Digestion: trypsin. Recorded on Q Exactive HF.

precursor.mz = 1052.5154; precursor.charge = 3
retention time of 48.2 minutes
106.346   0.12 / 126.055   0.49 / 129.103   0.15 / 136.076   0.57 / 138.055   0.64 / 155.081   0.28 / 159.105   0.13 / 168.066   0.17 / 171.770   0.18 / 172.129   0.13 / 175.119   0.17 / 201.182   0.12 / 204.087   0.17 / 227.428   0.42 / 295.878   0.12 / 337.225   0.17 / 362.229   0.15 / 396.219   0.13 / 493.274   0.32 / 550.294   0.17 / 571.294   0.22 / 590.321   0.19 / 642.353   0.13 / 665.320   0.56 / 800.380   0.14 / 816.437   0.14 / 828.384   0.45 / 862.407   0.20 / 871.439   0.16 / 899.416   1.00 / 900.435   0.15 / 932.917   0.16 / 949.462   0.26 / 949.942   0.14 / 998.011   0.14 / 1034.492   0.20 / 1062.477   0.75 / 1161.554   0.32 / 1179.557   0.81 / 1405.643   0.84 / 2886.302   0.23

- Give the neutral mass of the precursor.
  That works out to 3154.524 Da: (m/z − 1.00728) × 3.

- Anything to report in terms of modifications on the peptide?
  Yes, it has an iTRAQ 8-plex tag on the N-terminus.

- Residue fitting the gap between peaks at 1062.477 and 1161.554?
  gap=99.077; residue=valine (V); residue mass=99.068

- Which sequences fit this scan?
  (itraq8)-GGMDYAYVPPPGLQPEPGYGYAPNQGR - 90%

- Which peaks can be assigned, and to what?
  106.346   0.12 n/a / 126.055   0.49 n/a / 129.103   0.15 n/a / 136.076   0.57 imm(Y) / 138.055   0.64 n/a / 155.081   0.28 internal-PG / 159.105   0.13 n/a / 168.066   0.17 n/a / 171.770   0.18 n/a / 172.129   0.13 n/a / 175.119   0.17 y1 / 201.182   0.12 n/a / 204.087   0.17 n/a / 227.428   0.42 n/a / 295.878   0.12 n/a / 337.225   0.17 n/a / 362.229   0.15 b1 / 396.219   0.13 n/a / 493.274   0.32 internal-PPGLQ / 550.294   0.17 b3 / 571.294   0.22 y5 / 590.321   0.19 n/a / 642.353   0.13 n/a / 665.320   0.56 b4 / 800.380   0.14 n/a / 816.437   0.14 n/a / 828.384   0.45 b5 / 862.407   0.20 y8 / 871.439   0.16 n/a / 899.416   1.00 b6 / 900.435   0.15 n/a / 932.917   0.16 n/a / 949.462   0.26 y18^2 / 949.942   0.14 n/a / 998.011   0.14 n/a / 1034.492   0.20 a7 / 1062.477   0.75 b7 / 1161.554   0.32 b8 / 1179.557   0.81 y11 / 1405.643   0.84 y13 / 2886.302   0.23 n/a